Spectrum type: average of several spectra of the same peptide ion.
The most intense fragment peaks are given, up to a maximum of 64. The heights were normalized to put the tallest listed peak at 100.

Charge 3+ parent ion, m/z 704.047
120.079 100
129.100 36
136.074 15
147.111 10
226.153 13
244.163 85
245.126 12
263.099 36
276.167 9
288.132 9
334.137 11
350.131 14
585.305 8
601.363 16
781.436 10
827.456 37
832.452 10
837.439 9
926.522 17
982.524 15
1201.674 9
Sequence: FN(deam)ALYGEIFKVPEPFIPK [99%]
Modifications: deamidation on N2; Molecular formula: C105H152N20O26; Calculated mass: 2109.1187 Da; Source protein: Tryptophan--tRNA ligase (trpS, P00954); Stretches of unproven order: F1-N2, Y5-I8, F9-K10, P12-E13, P14-I16
Ion assignments:
- F immonium, 120.079
- y1-H2O, 129.100
- Y immonium, 136.074
- y1, 147.111
- y2-H2O, 226.153
- y2, 244.163
- internal PF, 245.126
- b2, 263.099
- internal FK, 276.167
- b3, 334.137
- internal YGE, 350.131
- y5, 601.363
- y7, 827.456
- y14^2, 832.452
- y8, 926.522
- y10, 1201.674

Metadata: The sample comes from Escherichia coli. The method of fragmentation was HCD.